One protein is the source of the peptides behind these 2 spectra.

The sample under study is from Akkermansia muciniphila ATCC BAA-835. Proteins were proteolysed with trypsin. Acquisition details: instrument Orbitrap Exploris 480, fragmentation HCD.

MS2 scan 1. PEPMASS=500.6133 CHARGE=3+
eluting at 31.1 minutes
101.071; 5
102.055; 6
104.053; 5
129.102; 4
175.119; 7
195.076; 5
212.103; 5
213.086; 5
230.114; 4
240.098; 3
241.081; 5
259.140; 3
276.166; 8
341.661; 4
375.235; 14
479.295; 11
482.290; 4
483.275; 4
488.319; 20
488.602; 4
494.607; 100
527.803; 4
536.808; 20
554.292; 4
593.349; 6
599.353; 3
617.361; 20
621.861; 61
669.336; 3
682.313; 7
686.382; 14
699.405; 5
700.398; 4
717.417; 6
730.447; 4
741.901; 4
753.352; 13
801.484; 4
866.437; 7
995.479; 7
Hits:
1) QEGLDRALELVTR 99%
Peak annotations: prec-H2O+++ = 494.607; y11++ = 621.861; y4 = 488.319; y5 = 617.361; y9++ = 536.808; y3 = 375.235; y12++ = 686.382; b7-NH3 = 753.352; y8++ = 479.295; y2 = 276.166; b6-NH3 = 682.313; b9-NH3 = 995.479; y1 = 175.119; b8-NH3 = 866.437; imm E = 102.055; y10++ = 593.349; b2-NH3 = 241.081; a1 = 101.071; a2 = 230.114; b10-H2O++ = 554.292; y6 = 730.447; y7 = 801.484; y9-H2O++ = 527.803; b6-NH3++ = 341.661; y2-NH3 = 259.140; y5-H2O = 599.353; b2-H2O = 240.098

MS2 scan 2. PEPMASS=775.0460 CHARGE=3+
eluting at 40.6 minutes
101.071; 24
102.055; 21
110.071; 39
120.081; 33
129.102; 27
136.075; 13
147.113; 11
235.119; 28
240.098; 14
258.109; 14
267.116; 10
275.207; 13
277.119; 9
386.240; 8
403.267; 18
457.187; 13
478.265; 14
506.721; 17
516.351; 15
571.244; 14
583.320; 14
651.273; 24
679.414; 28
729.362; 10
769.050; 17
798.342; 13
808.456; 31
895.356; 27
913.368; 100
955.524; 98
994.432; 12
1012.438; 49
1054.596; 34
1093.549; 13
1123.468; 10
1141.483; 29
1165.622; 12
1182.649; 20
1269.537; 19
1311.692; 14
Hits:
1) HPEATDFDVEQVFEYIQKK 99%
Peak annotations: b8 = 913.368; y7 = 955.524; b9 = 1012.438; imm H = 110.071; y8 = 1054.596; imm F = 120.081; y6 = 808.456; b10 = 1141.483; b2 = 235.119; y5 = 679.414; b8-H2O = 895.356; y1-H2O = 129.102; b6 = 651.273; imm Q = 101.071; imm E = 102.055; y9 = 1182.649; b11 = 1269.537; y3 = 403.267; b9++ = 506.721; y4 = 516.351; y10 = 1311.692; internal EQ = 258.109; y7++ = 478.265; b10++ = 571.244; internal EQ-H2O = 240.098; y9-NH3++ = 583.320; imm Y = 136.075; b8++ = 457.187; y2 = 275.207; b7 = 798.342; b9-H2O = 994.432; y9-NH3 = 1165.622; y1 = 147.113; b10-H2O = 1123.468; y18+++ = 729.362; internal FE = 277.119; y3-NH3 = 386.240

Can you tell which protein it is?
Polyribonucleotide nucleotidyltransferase (pnp, B2UNA9).

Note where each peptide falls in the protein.
HPEATDFDVEQVFEYIQKK (284-302), QEGLDRALELVTR (608-620).

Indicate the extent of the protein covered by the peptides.
The protein has 714 residues and they cover 32 of them (4%).